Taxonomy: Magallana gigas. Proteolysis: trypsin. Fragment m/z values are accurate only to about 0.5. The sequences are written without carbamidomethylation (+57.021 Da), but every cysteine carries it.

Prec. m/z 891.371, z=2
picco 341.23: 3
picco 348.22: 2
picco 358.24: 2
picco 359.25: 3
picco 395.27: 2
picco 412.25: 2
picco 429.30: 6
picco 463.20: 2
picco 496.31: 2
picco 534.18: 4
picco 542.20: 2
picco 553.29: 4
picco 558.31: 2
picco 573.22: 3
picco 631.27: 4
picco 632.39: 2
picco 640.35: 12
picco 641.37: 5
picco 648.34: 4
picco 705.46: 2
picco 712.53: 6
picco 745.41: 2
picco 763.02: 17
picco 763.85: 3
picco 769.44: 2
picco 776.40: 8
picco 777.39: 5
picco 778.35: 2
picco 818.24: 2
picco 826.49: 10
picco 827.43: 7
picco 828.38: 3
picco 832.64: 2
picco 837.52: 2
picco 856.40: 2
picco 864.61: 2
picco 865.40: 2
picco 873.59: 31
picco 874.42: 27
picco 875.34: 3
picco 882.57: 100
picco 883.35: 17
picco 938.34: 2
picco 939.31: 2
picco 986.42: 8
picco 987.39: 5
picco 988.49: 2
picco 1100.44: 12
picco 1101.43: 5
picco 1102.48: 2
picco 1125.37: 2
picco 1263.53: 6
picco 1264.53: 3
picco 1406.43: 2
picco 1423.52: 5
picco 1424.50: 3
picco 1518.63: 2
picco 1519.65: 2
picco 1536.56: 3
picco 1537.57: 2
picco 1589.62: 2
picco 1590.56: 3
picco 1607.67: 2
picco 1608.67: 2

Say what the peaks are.
359.25 y3+ +IAR, 496.31 y4+ +H, 553.29 y5+ +G, 640.35 y6+ +S, 769.44 y7+ +E, 826.49 y8+ +G, 986.42 y9+ +C, 1100.44 y10+ +N, 1263.53 y11+ +Y, 763.02 y13++ +TC, 1536.56 b13+, 1607.67 b14+ +A, 938.34 b7-H2O+, 1125.37 b9-NH3+, 1406.43 b12-NH3+, 1589.62 b14-H2O+, 1590.56 b14-NH3+, 882.57 precursor-H2O++, 641.37 y6+ M+1, 987.39 y9+ M+1, 1101.43 y10+ M+1, 1264.53 y11+ M+1, 1537.57 b13+ M+1, 1608.67 b14+ M+1

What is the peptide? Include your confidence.
* EQTCYNCGESGHIAR, 0.99

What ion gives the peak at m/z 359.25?
m/z 359.25 corresponds to y3+, i.e. the last 3 residues (IAR), charge 1+.

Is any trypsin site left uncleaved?
It has none.

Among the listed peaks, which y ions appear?
y3, y4, y5, y6, y7, y8, y9, y10, y11 and y13.